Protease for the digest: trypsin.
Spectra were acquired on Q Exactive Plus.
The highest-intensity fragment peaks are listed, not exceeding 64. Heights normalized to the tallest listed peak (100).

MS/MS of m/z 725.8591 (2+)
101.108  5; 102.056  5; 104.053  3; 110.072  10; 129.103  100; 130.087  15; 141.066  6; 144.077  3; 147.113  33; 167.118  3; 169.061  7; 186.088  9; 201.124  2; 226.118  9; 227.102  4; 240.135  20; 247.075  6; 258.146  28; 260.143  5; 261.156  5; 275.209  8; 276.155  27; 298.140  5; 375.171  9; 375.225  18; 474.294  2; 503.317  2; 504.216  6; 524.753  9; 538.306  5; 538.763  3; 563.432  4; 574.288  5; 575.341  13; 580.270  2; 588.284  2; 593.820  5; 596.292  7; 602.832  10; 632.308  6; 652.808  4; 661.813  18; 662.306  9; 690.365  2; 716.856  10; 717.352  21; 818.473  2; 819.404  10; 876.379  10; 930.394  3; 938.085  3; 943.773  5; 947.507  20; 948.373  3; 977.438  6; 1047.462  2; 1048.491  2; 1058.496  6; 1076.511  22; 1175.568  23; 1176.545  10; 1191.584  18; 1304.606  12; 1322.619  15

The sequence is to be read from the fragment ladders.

With m/z 725.8591 and charge 2+, the precursor has a neutral mass of 1449.704 Da.

The y ions, taken from the C-terminus, build up from water plus a proton (19.018):
y1 147.113: +128.095 = K
y2 276.155: +129.042 = E
y3 375.225: +99.070 = V
y4 474.294: +99.069 = V
y5 575.341: +101.047 = T
y6 690.365: +115.024 = D
y7 819.404: +129.039 = E
y8 947.507: +128.103 = K
y10 1191.584: +244.077 = a gap that fits D + E, or M(+15.99) + P (order open)
y11 1322.619: +131.035 = M
Last y -> MH+ (whole peptide): 128.09 = K

b series, N-terminal end first, starting from the mass of a proton (1.007):
b2 260.143: +259.136 = a gap that fits K + M (order open)
b3 375.171: +115.028 = D
b4 504.216: +129.045 = E
b5 632.308: +128.092 = K
b7 876.379: +244.071 = a gap that fits D + E, or M(+15.99) + P (order open)
b? 1175.568: +299.189 = a gap that this step does not resolve
b? 1304.606: +129.038 = E
Delta (MH+ - H2O - last b): 128.09 = K

Match = KMDEKEDTVVEK, mass (calc.) = 1449.702 Da.

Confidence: near certain
Matched peaks:
a1 101.11
immonium E 102.06
immonium M 104.05
y1-H2O 129.10
y1-NH3 130.09
y1 147.11
int. TV 201.12
int. MD 247.08
y2-H2O 258.15
b2 260.14
y2 276.16
b3 375.17
y3 375.23
y4 474.29
b4 504.22
y5 575.34
b10(2+) 588.28
y10(2+) 596.29
b5 632.31
b11(2+) 652.81
y11(2+) 661.81
y6 690.37
parent-H2O(2+) 716.86
parent-NH3(2+) 717.35
y7 819.40
b7 876.38
y8 947.51
b10 1175.57
y10 1191.58
b11 1304.61
y11 1322.62